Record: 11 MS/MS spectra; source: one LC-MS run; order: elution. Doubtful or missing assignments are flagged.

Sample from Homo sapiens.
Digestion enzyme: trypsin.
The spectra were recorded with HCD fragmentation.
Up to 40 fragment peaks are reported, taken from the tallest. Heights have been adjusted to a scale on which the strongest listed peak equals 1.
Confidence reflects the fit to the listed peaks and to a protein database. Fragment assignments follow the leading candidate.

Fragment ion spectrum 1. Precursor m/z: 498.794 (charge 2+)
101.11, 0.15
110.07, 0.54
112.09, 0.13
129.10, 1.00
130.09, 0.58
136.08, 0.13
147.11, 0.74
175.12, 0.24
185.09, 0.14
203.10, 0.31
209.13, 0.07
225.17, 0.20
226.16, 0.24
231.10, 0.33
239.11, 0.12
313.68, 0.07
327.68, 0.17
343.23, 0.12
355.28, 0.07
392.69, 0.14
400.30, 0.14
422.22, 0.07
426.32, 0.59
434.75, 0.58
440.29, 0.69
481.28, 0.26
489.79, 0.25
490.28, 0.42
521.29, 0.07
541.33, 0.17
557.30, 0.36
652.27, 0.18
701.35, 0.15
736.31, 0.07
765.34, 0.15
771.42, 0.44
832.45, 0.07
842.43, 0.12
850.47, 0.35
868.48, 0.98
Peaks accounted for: {"101.11": "a1", "129.10": "y1-H2O", "130.09": "y1-NH3", "147.11": "y1", "203.10": "TE-CO internal", "209.13": "b2-NH3", "226.16": "b2", "231.10": "TE internal", "327.68": "b6++", "343.23": "y3", "434.75": "y8++", "440.29": "y4", "489.79": "prec-H2O++", "490.28": "prec-NH3++", "541.33": "y5", "557.30": "b5", "771.42": "y7", "832.45": "b8-H2O", "850.47": "b8", "868.48": "y8"}
Assignment: KPTETPPVK
Conf.: 99%
Other candidates: none in contention

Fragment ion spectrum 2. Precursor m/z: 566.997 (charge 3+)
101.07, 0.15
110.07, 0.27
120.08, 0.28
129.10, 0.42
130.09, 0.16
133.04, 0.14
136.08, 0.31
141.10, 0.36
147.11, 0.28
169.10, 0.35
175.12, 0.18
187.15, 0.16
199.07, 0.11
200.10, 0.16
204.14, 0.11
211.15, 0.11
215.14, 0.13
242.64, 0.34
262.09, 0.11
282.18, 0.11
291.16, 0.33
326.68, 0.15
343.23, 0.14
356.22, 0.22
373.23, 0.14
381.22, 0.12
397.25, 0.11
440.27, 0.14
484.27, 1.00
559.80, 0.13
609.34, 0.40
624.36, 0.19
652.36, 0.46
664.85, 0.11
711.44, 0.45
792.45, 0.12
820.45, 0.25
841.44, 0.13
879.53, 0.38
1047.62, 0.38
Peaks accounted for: {"101.07": "imm. Q", "129.10": "y1-H2O", "130.09": "y1-NH3", "141.10": "PA-CO internal", "147.11": "y1", "169.10": "PA internal", "200.10": "AQ internal", "211.15": "PL internal", "242.64": "b4++", "282.18": "APL internal", "291.16": "b5++", "326.68": "b6++", "343.23": "y3", "356.22": "y7++", "440.27": "y9++", "484.27": "b4", "624.36": "a6", "652.36": "b6", "711.44": "y7", "792.45": "a8", "820.45": "b8", "879.53": "y9", "1047.62": "y11"}
Assignment: RAQQPAPAPAPLGTPVK
Conf.: 90%
Other candidates: none in contention

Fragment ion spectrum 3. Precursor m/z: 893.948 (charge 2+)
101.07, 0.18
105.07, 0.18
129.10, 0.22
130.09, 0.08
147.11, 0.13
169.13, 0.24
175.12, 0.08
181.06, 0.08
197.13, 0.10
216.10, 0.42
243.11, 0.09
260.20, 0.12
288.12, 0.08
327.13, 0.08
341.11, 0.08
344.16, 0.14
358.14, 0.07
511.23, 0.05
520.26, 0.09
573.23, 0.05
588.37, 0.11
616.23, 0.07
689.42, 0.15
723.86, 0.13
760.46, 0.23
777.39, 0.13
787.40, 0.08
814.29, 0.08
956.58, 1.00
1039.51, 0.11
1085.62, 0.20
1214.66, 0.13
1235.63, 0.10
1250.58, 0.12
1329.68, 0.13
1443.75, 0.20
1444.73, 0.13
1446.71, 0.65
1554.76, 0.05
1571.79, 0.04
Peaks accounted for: {"101.07": "imm. Q", "129.10": "y1-H2O", "130.09": "y1-NH3", "147.11": "y1", "169.13": "PV-CO internal", "197.13": "PV internal", "216.10": "b2", "243.11": "QN internal", "260.20": "y2", "327.13": "b3-NH3", "344.16": "b3", "358.14": "QND internal", "573.23": "b5", "588.37": "y5", "689.42": "y6", "760.46": "y7", "777.39": "y14-H2O++", "814.29": "b7-NH3", "956.58": "y9", "1085.62": "y10", "1214.66": "y11", "1329.68": "y12", "1443.75": "y13", "1554.76": "y14-NH3", "1571.79": "y14"}
Assignment: SQQNDEEPVATSQLLK
Conf.: 99%
Other candidates: none in contention

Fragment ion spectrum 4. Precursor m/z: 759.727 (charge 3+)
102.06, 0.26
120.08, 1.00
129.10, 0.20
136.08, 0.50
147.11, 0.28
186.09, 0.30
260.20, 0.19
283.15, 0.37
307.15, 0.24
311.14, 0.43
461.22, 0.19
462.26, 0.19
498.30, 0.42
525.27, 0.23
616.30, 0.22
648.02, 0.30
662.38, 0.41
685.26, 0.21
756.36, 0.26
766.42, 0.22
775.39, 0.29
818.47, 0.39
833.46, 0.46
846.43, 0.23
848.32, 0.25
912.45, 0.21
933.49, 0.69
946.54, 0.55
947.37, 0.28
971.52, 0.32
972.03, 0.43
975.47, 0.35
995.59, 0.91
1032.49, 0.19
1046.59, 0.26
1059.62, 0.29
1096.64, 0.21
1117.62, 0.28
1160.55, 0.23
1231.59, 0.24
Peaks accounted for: {"102.06": "imm. E", "120.08": "imm. F", "129.10": "y1-H2O", "147.11": "y1", "260.20": "y2", "462.26": "y4", "616.30": "b11++", "662.38": "y6", "775.39": "b6", "818.47": "y8", "846.43": "b7", "933.49": "y9", "975.47": "b8", "1032.49": "b9", "1117.62": "y11", "1160.55": "b10", "1231.59": "b11"}
Assignment: LRGWFDAEGQALDGVSISDLK
Conf.: 99%
Other candidates: none in contention

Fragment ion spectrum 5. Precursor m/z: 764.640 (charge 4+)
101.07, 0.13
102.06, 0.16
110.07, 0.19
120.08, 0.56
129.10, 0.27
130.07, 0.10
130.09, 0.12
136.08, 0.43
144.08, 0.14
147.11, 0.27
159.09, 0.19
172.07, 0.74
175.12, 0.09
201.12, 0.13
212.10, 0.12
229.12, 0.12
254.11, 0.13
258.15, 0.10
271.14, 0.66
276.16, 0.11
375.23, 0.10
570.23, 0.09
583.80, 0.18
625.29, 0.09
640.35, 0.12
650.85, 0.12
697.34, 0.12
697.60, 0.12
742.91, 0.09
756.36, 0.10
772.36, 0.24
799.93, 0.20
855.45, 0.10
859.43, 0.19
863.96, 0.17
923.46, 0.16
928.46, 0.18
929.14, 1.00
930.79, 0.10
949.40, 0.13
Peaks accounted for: {"101.07": "imm. Q", "102.06": "imm. E", "110.07": "imm. H", "129.10": "y1-H2O", "130.07": "y2-NH3++", "130.09": "y1-NH3", "144.08": "a2", "147.11": "y1", "159.09": "imm. W", "172.07": "b2", "201.12": "EV-CO internal", "229.12": "EV internal", "254.11": "b3-NH3", "258.15": "y2-H2O", "271.14": "b3", "276.16": "y2", "375.23": "y3", "929.14": "y24+++"}
Assignment: NGVPEALRGEVWQLLAGC[Carbamidomethyl]HNNDHLVEK
Conf.: 60%
Other candidates: none in contention

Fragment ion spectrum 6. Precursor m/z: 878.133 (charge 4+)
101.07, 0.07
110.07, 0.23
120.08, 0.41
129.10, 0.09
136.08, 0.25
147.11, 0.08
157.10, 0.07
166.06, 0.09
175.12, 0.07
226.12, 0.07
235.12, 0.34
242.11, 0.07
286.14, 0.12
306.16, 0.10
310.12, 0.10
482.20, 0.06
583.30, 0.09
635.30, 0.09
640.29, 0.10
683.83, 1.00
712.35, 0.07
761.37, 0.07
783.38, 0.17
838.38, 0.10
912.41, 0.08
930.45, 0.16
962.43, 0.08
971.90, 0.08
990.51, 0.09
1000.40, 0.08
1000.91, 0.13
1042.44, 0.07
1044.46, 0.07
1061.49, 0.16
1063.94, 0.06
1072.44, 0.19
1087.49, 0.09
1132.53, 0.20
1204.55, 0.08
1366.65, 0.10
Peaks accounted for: {"110.07": "imm. H", "120.08": "imm. F", "136.08": "imm. Y", "175.12": "y1", "235.12": "PH internal", "242.11": "SGP internal", "306.16": "PHA internal", "310.12": "HGD internal", "482.20": "b7-H2O", "583.30": "y5", "635.30": "y11++", "683.83": "y12++", "712.35": "y6", "783.38": "y7", "838.38": "y15++", "930.45": "y8", "962.43": "y17++", "1044.46": "y9-NH3", "1061.49": "y9", "1063.94": "b24-NH3++", "1072.44": "b24++", "1087.49": "y19++", "1132.53": "y10", "1204.55": "y21++", "1366.65": "y12"}
Assignment: GSGPSGGSGGGAN[Deamidated]GTSFSYTFHGDPHAMFAEFFGGR
Conf.: 90%
Other candidates: none in contention

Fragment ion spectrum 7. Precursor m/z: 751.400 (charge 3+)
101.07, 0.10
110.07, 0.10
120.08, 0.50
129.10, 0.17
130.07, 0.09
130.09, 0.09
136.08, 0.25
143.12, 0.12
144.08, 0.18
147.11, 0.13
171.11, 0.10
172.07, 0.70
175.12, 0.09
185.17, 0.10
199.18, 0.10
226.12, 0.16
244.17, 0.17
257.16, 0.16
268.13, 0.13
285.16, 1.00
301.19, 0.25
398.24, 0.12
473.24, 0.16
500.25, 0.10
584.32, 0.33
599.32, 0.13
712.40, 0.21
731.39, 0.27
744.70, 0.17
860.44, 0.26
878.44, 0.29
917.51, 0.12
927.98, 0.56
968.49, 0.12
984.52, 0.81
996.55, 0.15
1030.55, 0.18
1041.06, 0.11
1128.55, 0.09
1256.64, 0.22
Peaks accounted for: {"120.08": "imm. F", "129.10": "y1-H2O", "130.09": "y1-NH3", "143.12": "GL-CO internal", "144.08": "a2", "147.11": "y1", "171.11": "GL internal", "172.07": "b2", "244.17": "y2", "257.16": "a3", "268.13": "b3-NH3", "285.16": "b3", "301.19": "y3", "398.24": "b4", "500.25": "IRDD internal", "584.32": "y5", "731.39": "y6", "860.44": "y7", "878.44": "y15++", "927.98": "y16++", "984.52": "y17++", "996.55": "b9", "1030.55": "y9", "1041.06": "y18++", "1256.64": "y11"}
Assignment: NGLLVIRDDPEGLEFPWGPK
Conf.: 99%
Other candidates: none in contention

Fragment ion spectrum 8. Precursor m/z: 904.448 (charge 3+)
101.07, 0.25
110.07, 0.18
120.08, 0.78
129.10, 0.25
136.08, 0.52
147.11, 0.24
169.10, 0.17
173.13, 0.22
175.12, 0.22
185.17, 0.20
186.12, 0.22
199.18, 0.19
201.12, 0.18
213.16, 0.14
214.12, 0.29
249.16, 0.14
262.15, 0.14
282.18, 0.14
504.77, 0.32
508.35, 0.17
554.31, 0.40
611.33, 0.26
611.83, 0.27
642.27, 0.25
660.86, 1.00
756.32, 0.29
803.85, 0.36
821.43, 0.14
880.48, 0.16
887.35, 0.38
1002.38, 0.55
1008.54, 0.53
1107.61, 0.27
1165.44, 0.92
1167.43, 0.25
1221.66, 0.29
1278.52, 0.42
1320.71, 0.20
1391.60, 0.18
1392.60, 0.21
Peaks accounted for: {"101.07": "imm. Q", "136.08": "imm. Y", "169.10": "PA internal", "175.12": "y1", "185.17": "VL-CO internal", "186.12": "VN-CO internal", "213.16": "VL internal", "214.12": "VN internal", "262.15": "y2", "282.18": "b3", "508.35": "b5", "642.27": "y5", "756.32": "y6", "880.48": "b8", "887.35": "y7", "1002.38": "y8", "1008.54": "b9", "1107.61": "b10", "1165.44": "y9", "1221.66": "b11", "1278.52": "y10", "1320.71": "b12", "1391.60": "y11", "1392.60": "y11 iso1"}
Assignment: LPALLDEQQVNVLLYDMNGC[Carbamidomethyl]YSR
Conf.: 98%
Other candidates: none in contention

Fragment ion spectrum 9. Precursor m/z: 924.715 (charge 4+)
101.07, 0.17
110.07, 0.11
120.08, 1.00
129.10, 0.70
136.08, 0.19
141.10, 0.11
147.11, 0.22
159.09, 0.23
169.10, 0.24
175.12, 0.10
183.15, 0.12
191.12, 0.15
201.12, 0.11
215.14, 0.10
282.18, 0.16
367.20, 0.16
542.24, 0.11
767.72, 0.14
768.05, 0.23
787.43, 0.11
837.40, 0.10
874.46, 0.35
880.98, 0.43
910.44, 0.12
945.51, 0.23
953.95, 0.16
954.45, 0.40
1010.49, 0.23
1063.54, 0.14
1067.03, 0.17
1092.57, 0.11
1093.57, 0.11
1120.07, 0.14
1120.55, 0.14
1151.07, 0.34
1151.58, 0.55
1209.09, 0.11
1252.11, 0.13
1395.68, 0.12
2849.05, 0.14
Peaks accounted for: {"101.07": "imm. Q", "120.08": "imm. F", "129.10": "y1-H2O", "136.08": "imm. Y", "141.10": "PA-CO internal", "147.11": "y1", "169.10": "PA internal", "191.12": "a2", "201.12": "IS internal", "215.14": "TI internal", "282.18": "PAL internal", "767.72": "y20+++", "768.05": "y20+++ iso1", "787.43": "b7", "874.46": "b8", "910.44": "y15++", "945.51": "b9", "953.95": "y16++", "1010.49": "y17++", "1067.03": "y18++", "1092.57": "b10", "1093.57": "b10 iso1", "1151.07": "y20++", "1151.58": "y20++ iso1", "1252.11": "y22++", "1395.68": "b13"}
Assignment: AFKPETISAFTSDPALLSFAEYFC[Carbamidomethyl]KPTVNMGQK
Conf.: 90%
Other candidates: none in contention

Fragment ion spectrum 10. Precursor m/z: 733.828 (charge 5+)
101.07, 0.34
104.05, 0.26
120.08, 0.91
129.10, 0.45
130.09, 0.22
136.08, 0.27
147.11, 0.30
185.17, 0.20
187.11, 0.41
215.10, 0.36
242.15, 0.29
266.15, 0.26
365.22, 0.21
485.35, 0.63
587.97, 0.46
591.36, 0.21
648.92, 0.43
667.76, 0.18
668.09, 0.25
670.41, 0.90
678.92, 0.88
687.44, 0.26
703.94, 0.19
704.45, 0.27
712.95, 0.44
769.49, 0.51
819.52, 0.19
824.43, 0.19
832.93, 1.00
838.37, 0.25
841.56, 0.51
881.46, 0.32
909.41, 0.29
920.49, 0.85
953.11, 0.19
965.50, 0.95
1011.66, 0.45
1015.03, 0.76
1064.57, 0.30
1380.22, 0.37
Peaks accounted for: {"101.07": "imm. Q", "120.08": "imm. F", "129.10": "y1-H2O", "130.09": "y1-NH3", "147.11": "y1", "187.11": "SV internal", "242.15": "LQ internal", "266.15": "PPA internal", "365.22": "PPAV internal", "485.35": "y4", "587.97": "b16+++", "648.92": "y13++", "667.76": "y20+++", "668.09": "y20+++ iso1", "703.94": "y14-H2O++", "704.45": "y14-H2O++ iso1", "712.95": "y14++", "769.49": "y15++", "832.93": "b15++", "841.56": "y8", "881.46": "b16++", "965.50": "b18++", "1011.66": "y10", "1015.03": "b19++", "1064.57": "b20++"}
Assignment: FENIHTNNKPGLLGEPPAVVLQTALGIGSVLPLKK
Conf.: 90%
Other candidates: none in contention

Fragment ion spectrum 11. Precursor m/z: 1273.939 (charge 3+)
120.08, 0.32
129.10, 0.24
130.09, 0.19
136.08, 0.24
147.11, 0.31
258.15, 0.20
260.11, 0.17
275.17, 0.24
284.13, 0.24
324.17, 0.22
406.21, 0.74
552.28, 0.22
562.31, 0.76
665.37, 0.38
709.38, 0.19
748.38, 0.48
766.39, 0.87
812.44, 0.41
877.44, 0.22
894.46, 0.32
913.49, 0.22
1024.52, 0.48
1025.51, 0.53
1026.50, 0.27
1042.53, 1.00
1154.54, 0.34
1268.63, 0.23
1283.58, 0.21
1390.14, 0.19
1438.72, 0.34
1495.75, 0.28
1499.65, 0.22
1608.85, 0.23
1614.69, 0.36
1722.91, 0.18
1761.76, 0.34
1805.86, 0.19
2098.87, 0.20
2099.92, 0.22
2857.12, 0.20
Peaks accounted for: {"120.08": "imm. F", "129.10": "y1-H2O", "130.09": "y1-NH3", "136.08": "imm. Y", "147.11": "y1", "258.15": "y2-NH3", "260.11": "MQ internal", "275.17": "y2", "284.13": "PEG internal", "324.17": "b3", "406.21": "y3", "552.28": "b5", "562.31": "y5", "665.37": "b6", "709.38": "y6", "748.38": "b14++", "766.39": "y7", "812.44": "b7", "877.44": "y8-NH3", "894.46": "y8", "913.49": "b8", "1024.52": "b9-H2O", "1025.51": "y9", "1042.53": "b9", "1154.54": "y10", "1268.63": "b11", "1283.58": "y11", "1438.72": "b13", "1495.75": "b14", "1499.65": "y13", "1608.85": "b15", "1614.69": "y14", "1761.76": "y15", "2098.87": "y18"}
Assignment: VSHIDLFTEPEGLGILSSYFDDTEEMQGFGVMQK
Conf.: 99%
Other candidates: none in contention